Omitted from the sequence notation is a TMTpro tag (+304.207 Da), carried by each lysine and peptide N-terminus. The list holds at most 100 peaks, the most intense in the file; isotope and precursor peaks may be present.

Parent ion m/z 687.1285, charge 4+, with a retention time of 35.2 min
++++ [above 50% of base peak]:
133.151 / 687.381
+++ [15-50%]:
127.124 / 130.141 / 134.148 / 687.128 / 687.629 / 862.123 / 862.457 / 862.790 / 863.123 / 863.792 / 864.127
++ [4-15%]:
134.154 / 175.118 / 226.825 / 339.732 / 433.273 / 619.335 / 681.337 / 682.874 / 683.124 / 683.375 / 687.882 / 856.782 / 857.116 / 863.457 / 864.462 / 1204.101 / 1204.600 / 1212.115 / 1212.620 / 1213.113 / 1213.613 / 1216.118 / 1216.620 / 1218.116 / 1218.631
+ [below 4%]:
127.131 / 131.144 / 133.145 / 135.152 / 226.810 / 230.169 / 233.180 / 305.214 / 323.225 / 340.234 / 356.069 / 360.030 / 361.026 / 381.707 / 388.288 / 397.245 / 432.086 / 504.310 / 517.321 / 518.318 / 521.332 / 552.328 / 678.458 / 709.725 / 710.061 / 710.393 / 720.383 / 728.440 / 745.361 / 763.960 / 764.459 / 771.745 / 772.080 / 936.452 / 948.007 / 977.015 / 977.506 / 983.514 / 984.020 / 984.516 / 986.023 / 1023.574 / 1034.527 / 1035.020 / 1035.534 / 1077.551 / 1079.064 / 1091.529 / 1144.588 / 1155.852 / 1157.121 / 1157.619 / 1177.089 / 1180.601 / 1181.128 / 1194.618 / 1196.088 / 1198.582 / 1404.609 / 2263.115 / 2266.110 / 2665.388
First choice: QADTNQEQAKTEDAKR
Conf.: 99%
Error: -0.9 ppm
Backbone bonds with an ion: 11 of 15
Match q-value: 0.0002
Residues the ladder does not order: N5-E7, T11-E12, A14-K15
Peaks accounted for: 127.12 reporter, 127.13 reporter, 130.14 reporter, 131.14 reporter, 133.15 reporter, 133.15 reporter, 134.15 reporter, 134.15 reporter, 135.15 reporter, 175.12 y1, 226.83 y3^3, 305.21 whole tag, 339.73 y3^2, 340.23 y3^2 M+1, 397.25 y4^2, 433.27 b1, 504.31 b2, 552.33 y9^3, 619.34 b3, 678.46 y3, 682.87 parent-17^4, 683.12 parent-17^4 M+1, 683.38 parent-17^4 M+2, 687.13 parent^4, 687.38 parent^4 M+1, 687.63 parent^4 M+2, 687.88 parent^4 M+3, 709.73 y13^3, 710.06 y13^3 M+1, 710.39 y13^3 M+2, 720.38 b4, 728.44 y7^2, 763.96 y8^2, 764.46 y8^2 M+1, 771.75 y15^3, 772.08 y15^3 M+1, 977.02 b12^2, 1023.57 y6, 1034.53 b13^2, 1035.02 b13^2 M+1, 1091.53 b7, 1157.12 y15^2, 1157.62 y15^2 M+1

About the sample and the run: The protease used was trypsin. Recorded on Orbitrap Fusion Lumos.